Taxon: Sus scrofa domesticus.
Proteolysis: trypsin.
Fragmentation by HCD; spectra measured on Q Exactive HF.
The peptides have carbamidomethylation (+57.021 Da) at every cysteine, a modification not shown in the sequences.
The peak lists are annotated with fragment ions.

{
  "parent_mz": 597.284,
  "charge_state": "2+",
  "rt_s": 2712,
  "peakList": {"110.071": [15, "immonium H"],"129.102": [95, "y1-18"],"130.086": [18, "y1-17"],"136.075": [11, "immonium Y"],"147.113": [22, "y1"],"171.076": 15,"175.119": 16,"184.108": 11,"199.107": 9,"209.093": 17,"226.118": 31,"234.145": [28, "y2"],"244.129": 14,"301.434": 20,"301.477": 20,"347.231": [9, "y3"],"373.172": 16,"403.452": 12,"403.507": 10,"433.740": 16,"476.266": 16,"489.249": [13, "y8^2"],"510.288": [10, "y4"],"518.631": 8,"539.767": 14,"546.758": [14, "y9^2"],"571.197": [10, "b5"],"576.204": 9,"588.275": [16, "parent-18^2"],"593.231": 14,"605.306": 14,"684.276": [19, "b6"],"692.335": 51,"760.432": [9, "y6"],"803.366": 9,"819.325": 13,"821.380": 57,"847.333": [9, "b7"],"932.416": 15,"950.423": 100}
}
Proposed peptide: TDGCHIYLSK
Confidence in the match: 0.99
Alternatives: nothing close
Theoretical neutral mass: 1192.5547 Da
Intensity explained: 36%
Cleavages seen: 8 of 9
From protein: Adenylyl cyclase-associated protein (CAP1, A0A0B8S0B1)
Protein positions: 413-422